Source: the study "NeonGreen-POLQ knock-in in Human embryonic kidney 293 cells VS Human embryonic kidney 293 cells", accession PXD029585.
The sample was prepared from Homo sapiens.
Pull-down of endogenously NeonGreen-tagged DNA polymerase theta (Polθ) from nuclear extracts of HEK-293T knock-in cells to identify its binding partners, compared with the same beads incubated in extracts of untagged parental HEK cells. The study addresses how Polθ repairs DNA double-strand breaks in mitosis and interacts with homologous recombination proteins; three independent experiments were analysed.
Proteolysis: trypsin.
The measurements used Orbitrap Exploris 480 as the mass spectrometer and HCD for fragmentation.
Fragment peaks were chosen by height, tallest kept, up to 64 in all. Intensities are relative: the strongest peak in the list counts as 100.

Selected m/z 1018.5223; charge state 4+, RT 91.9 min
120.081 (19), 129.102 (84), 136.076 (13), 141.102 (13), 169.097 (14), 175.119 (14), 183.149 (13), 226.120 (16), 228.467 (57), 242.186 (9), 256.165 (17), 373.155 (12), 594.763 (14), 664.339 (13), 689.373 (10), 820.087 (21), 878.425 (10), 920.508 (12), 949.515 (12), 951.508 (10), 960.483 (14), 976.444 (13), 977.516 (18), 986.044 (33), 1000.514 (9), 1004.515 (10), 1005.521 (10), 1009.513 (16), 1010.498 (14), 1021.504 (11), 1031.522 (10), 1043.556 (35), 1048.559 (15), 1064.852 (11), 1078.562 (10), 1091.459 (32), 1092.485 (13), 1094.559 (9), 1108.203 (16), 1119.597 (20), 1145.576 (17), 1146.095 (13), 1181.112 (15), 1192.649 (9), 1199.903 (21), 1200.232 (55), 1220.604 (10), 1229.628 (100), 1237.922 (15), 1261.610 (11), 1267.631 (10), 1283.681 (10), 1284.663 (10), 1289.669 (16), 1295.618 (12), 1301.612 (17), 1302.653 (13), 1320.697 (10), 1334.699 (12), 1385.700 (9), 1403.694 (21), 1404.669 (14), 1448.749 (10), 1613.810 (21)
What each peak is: 689.37 (y6) | 1078.56 (y9 +EFL) | 1320.70 (y11 +EL) | 951.51 (y16^2+) | 1043.56 (y18^2+ +PS) | 1145.58 (y20^2+ +CT) | 1181.11 (y21^2+ +A) | 1229.63 (y22^2+ +P) | 820.09 (y22^3+) | 1334.70 (y24^2+ +PL) | 1403.69 (b14) | 1613.81 (b16 +PL) | 129.10 (y1-H2O) | 986.04 (y17-H2O^2+) | 1220.60 (y22-H2O^2+) | 373.16 (internal PACT) | 120.08 (imm F)
Putative IDs:
1. ALKPPPGPETNGEDPLPACTPSPQDLKELEFLTQALEK: tentative
Measured neutral mass: 4070.060 Da